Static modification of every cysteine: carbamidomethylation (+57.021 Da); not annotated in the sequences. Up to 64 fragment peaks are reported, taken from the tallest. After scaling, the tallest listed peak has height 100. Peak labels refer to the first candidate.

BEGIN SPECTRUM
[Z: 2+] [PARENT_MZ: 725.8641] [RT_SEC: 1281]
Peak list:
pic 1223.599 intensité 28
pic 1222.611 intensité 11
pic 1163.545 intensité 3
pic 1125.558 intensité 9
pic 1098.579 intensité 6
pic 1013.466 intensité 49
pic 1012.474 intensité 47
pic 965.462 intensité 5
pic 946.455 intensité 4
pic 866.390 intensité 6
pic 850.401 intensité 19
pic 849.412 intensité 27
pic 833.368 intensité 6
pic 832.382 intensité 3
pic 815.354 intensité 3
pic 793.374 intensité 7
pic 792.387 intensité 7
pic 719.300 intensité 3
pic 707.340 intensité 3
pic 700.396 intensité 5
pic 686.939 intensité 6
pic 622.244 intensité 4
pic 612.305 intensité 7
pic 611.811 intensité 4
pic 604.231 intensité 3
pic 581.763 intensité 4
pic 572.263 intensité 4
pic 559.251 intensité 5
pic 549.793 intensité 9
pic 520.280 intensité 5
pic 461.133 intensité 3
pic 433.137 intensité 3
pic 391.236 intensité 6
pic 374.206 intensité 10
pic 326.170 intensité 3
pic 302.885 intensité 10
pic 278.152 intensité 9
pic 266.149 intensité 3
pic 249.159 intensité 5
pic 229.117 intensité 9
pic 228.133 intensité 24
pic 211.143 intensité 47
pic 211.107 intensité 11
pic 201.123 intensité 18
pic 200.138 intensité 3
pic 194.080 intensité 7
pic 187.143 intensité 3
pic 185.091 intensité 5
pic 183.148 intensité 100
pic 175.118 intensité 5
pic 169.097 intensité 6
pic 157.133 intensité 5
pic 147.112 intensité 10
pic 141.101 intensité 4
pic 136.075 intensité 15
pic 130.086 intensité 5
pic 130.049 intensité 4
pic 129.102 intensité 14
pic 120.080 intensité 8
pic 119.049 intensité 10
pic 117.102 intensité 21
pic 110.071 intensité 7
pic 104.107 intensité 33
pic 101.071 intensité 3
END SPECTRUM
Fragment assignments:
129.102 y1-H2O
130.086 y1-NH3
136.075 immonium Y
147.112 y1
201.123 a2
211.107 b2-H2O
229.117 b2
278.152 y2
326.170 b3
374.206 y3-NH3
391.236 y3
520.280 y4
611.811 y11^2
792.387 y7
832.382 y8-NH3
849.412 y8
1012.474 y9
1125.558 y10
1222.611 y11
First choice: VQ[Deamidated]PIYGGTNEIMK
Probability: 70%
Alternatives: VQPIYGGTN[Deamidated]EIMK, 10%
Positional isomers that this scan does not fully resolve.
Neutral mass: 1449.714 Da

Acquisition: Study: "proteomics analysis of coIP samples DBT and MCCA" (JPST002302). The sample was prepared from Mus musculus. The sample: treatment: anti-DBT antibody pull-down. Cleavage enzyme: trypsin. MS instrument: Q Exactive | fragmentation: HCD.